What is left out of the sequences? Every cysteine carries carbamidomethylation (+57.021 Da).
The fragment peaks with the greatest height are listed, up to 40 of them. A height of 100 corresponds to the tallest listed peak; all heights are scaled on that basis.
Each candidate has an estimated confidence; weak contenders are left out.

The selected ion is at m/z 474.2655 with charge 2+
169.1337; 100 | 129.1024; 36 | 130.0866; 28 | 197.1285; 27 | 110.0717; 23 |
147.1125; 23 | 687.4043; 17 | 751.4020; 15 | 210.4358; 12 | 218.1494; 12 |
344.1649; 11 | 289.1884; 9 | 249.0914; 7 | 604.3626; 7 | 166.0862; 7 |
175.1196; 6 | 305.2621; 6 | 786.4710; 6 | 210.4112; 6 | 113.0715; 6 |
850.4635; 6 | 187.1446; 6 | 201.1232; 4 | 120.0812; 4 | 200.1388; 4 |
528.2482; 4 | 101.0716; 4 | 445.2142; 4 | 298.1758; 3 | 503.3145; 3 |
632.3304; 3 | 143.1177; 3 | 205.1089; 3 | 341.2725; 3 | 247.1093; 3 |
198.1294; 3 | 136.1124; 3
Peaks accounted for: y1 +K 147.1125; y2 +A 218.1494; y3 +A 289.1884; y5 +TI 503.3145; y6 +T 604.3626; y7 +M(+15.99) 751.4020; y8 +V 850.4635; b2 +PV 197.1285; b3 +M(+15.99) 344.1649; b4 +T 445.2142; y1-H2O 129.1024; y1-NH3 130.0866; y2-H2O 200.1388; y2-NH3 201.1232; y7-CH4SO 687.4043; y8-CH4SO 786.4710; b5-H2O 528.2482; a2 169.1337; int. VM(+15.99) 247.1093; int. M(+15.99)T 249.0914; b2 13C 198.1294
Top candidate: PVM(+15.99)TTIAAK
Match confidence: 99%
Modified residues: oxidation on M3
Calculated mass: 946.5158 Da
Error: +0.7 ppm
Matched intensity: 77%
Protein match: C-type cytochrome (H16_A3451, Q0K652)
Position in protein: 194-202
Species: Cupriavidus necator
Observed mass: 946.516 Da
Order not shown by the fragments: T5-I6

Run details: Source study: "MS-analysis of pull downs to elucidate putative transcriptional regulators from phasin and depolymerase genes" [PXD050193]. The analysed material came from Cupriavidus necator H16. Conditions of this sample: strain: Re2058/pCB113 (derived from H16); material: promoter pull-down eluate from crude protein extract; medium: mineral salts medium with canola oil and urea; treatment: promoter DNA pull-down. Digested with trypsin. Tandem mass spectra were obtained on Q Exactive HF. These are deconvoluted peaks, so an ion of higher charge, the precursor included, can appear at its 1+ m/z.